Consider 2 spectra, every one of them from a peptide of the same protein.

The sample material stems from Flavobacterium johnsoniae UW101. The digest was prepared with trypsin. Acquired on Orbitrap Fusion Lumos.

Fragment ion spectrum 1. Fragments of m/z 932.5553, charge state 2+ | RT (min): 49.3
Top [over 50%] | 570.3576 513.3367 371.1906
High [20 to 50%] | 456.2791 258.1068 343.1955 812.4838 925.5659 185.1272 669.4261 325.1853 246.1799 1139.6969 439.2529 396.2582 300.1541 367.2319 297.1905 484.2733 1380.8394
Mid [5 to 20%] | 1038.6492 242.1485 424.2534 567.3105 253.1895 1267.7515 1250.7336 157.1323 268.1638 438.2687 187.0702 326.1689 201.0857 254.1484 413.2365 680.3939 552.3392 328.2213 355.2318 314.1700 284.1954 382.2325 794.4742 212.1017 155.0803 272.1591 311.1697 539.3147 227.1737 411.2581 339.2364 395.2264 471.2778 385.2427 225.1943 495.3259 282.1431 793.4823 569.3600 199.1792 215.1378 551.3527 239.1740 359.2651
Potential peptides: {"IAEGILQTLIE(+14.02)VGPGIVK": 0.90}
Annotated peaks: 155.0803 (internal GP) | 157.1323 (a2) | 185.1272 (b2) | 187.0702 (internal EG) | 199.1792 (internal IL-CO) | 201.0857 (internal AE) | 212.1017 (internal GPG) | 215.1378 (internal TL) | 227.1737 (internal IL) | 242.1485 (internal LQ) | 246.1799 (y2) | 254.1484 (internal VGP) | 258.1068 (internal AEG) | 268.1638 (internal PGI) | 282.1431 (internal EGI-H2O) | 284.1954 (internal GIL) | 300.1541 (internal EGI) | 311.1697 (internal VGPG) | 314.1700 (b3) | 325.1853 (internal GPGI) | 328.2213 (internal TLI) | 343.1955 (a4) | 355.2318 (internal ILQ) | 359.2651 (y3) | 367.2319 (internal PGIV) | 371.1906 (b4) | 413.2365 (internal EGIL) | 456.2791 (a5) | 471.2778 (internal TLIE(+14.02)) | 484.2733 (b5) | 513.3367 (y5) | 570.3576 (y6) | 669.4261 (y7) | 794.4742 (y8-H2O) | 812.4838 (y8) | 925.5659 (y9) | 1038.6492 (y10) | 1139.6969 (y11) | 1250.7336 (y12-NH3) | 1267.7515 (y12) | 1380.8394 (y13)

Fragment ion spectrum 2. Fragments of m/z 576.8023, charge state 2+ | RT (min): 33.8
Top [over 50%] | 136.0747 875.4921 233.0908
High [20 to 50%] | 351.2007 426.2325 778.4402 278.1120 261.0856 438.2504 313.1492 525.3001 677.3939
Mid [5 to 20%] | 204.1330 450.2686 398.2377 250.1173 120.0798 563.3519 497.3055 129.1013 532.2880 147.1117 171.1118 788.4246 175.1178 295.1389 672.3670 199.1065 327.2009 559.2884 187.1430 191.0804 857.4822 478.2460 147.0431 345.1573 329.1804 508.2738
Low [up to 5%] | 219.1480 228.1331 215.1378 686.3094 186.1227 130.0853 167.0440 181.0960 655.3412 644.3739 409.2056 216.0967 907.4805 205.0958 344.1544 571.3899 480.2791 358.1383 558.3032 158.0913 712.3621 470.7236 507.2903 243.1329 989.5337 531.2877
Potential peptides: {"YNPTNLVFGK": 0.99}
Annotated peaks: 120.0798 (imm. F) | 129.1013 (y1-H2O) | 130.0853 (y1-NH3) | 136.0747 (imm. Y) | 147.1117 (y1) | 171.1118 (internal PT-CO) | 181.0960 (internal PT-H2O) | 186.1227 (y2-H2O) | 199.1065 (internal PT) | 204.1330 (y2) | 205.0958 (internal FG) | 216.0967 (internal TN) | 228.1331 (internal NL) | 250.1173 (a2) | 261.0856 (b2-NH3) | 278.1120 (b2) | 295.1389 (internal NPT-H2O) | 313.1492 (internal NPT) | 327.2009 (internal NLV) | 329.1804 (internal TNL) | 351.2007 (y3) | 358.1383 (b3-NH3) | 426.2325 (internal PTNL) | 438.2504 (y8²⁺) | 450.2686 (y4) | 525.3001 (internal PTNLV) | 563.3519 (y5) | 672.3670 (internal PTNLVF) | 677.3939 (y6) | 686.3094 (b6-NH3) | 778.4402 (y7) | 857.4822 (y8-H2O) | 875.4921 (y8) | 989.5337 (y9)

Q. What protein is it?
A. Iron-containing alcohol dehydrogenase (Fjoh_0760, A5FLW9).

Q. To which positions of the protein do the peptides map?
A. YNPTNLVFGK (7-16), IAEGILQTLIEVGPGIVK (214-231).

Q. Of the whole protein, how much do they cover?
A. 28 of 385 residues (7%).